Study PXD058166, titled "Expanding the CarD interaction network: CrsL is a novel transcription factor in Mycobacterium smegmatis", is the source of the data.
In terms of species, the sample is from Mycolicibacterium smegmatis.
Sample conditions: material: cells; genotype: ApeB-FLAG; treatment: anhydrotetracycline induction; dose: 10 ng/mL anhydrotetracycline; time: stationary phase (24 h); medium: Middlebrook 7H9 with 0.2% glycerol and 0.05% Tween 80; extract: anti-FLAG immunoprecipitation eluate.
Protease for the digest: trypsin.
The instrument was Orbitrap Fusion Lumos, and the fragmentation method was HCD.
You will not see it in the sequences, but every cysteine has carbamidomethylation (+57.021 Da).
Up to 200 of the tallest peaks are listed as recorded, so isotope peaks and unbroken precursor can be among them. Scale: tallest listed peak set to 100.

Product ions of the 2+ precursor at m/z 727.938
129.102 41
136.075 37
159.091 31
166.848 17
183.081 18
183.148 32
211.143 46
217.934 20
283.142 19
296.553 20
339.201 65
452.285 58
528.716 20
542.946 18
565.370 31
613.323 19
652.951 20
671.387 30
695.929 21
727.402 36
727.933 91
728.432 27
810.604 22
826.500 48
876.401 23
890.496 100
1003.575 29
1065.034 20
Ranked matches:
#1 LPLQIPM[Oxidation]ITTALK, probability 0.90
Modified residues: oxidation on M7
Elemental formula: C67H119N15O18S
Calculated monoisotopic mass: 1453.8578 Da
Bonds covered: 4 of 12
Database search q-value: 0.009
From protein: Membrane protein (MSMEG_1944, A0QTS2)
Position in protein: 112-124
Organism: Mycolicibacterium smegmatis
Observed mass: 1453.861 Da
Order not fixed by the main ion series: L3-Q4, P6-K13
Interpreted peaks:
  890.496 y8
  727.933 precursor^2+
  339.201 int(PLQ)
  452.285 b4
  826.500 y8-CH4SO
  211.143 b2
  129.102 y1-H2O
  183.148 a2
  565.370 b5
  671.387 y12^2+
  1003.575 y9
  728.432 precursor^2+ isotope
  695.929 precursor-CH4SO^2+